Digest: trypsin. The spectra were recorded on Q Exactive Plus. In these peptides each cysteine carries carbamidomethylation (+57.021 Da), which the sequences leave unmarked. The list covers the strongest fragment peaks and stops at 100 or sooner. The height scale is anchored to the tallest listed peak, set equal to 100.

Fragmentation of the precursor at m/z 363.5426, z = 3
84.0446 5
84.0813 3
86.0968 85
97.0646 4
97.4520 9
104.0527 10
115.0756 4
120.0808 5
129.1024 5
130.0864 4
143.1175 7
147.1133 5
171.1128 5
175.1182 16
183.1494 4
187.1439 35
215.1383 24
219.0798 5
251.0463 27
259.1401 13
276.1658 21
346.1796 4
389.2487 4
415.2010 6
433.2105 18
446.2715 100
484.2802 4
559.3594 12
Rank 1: TLMSPLGITR
Confidence in the match: 99%
Runners-up: none close
Modifications: none
Formula: C47H85N13O14S
Calculated monoisotopic mass: 1087.6060 Da
Precursor mass error: +0.0 ppm
Explained intensity: 82%
Marked peaks:
86.0968,imm. L/I
104.0527,imm. M
143.1175,internal-LG-CO
171.1128,internal-LG
175.1182,y1
187.1439,a2
215.1383,b2
219.0798,internal-MS
259.1401,y2-NH3
276.1658,y2
346.1796,b3
389.2487,y3
415.2010,b4-H2O
433.2105,b4
446.2715,y4
559.3594,y5